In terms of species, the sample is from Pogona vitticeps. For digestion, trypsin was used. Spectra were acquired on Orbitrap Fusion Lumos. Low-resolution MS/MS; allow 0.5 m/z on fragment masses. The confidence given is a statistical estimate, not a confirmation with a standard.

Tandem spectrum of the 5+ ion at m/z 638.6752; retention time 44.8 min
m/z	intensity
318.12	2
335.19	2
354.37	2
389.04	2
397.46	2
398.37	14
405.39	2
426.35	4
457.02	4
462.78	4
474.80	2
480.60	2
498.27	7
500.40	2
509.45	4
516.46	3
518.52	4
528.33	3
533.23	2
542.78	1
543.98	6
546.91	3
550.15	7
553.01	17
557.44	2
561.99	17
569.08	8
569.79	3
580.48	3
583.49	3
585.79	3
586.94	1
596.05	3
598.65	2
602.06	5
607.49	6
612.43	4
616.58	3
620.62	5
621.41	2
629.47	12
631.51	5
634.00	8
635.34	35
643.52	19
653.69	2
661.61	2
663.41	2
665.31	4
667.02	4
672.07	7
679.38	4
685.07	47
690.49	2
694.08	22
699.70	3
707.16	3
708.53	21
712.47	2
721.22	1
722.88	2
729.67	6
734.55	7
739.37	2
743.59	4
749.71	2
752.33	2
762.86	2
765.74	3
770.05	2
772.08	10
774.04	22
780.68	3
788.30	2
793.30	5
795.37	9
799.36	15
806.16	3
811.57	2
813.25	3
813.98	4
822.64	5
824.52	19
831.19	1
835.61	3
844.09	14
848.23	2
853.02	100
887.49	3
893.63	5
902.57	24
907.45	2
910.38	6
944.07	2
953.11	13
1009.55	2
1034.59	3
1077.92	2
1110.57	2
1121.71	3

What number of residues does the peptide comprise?
26 residues long.

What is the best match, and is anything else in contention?
(+42.01)-AYHRHSGPSSYTVGTMSDRFDC(+57.02)HYC(+57.02)R (confidence 99%)

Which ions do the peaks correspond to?
498.27,y3
635.34,y4
795.37,y5
910.38,y6
708.53,y10²⁺
774.04,y11²⁺
824.52,y12²⁺
853.02,y13²⁺
569.08,y13³⁺
902.57,y14²⁺
953.11,y15²⁺
561.99,b10²⁺
643.52,b11²⁺
694.08,b12²⁺
772.08,b14²⁺
844.09,y13-H2O²⁺
685.07,b12-H2O²⁺
799.36,b21³⁺ or y20³⁺

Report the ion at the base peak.
You are looking at y13²⁺ at m/z 853.02, which corresponds to the last 13 residues (GTMSDRFDCHYCR), charge 2+.

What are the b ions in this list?
b10, b11, b12 and b14.

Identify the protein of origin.
Four and a half LIM domains protein 1 (FHL1, A0A6J0V5X6), residues 2 to 27.